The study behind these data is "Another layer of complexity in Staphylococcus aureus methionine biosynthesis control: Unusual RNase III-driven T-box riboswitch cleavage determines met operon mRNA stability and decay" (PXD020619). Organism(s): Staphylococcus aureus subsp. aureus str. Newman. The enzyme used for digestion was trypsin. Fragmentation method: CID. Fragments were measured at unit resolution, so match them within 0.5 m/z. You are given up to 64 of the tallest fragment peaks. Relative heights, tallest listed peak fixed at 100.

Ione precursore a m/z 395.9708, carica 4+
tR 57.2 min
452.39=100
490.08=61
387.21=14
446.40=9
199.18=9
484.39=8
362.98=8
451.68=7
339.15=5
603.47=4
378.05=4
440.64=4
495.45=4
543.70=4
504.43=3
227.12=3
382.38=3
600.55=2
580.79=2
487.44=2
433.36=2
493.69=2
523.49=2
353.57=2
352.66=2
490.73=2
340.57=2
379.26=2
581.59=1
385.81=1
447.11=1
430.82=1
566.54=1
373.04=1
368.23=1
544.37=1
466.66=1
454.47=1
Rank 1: LIGHDIDHNALLNK(+8.01) - confident
Modified residues: a heavy SILAC label on K14
Chemical formula: C63[13C]6H113N19[15N]2O21
Theoretical neutral mass: 1579.8562 Da
Precursor mass error: -1.3 ppm
Intensity explained: 68%
Bonds covered: 4 of 13
Annotation:
a(2): 199.18
b(2): 227.12
y(3): 382.38
y(12)-H2O^3: 446.40
y(12)^3: 452.39
y(13)^3: 490.08
y(4): 495.45
b(11)^2: 600.55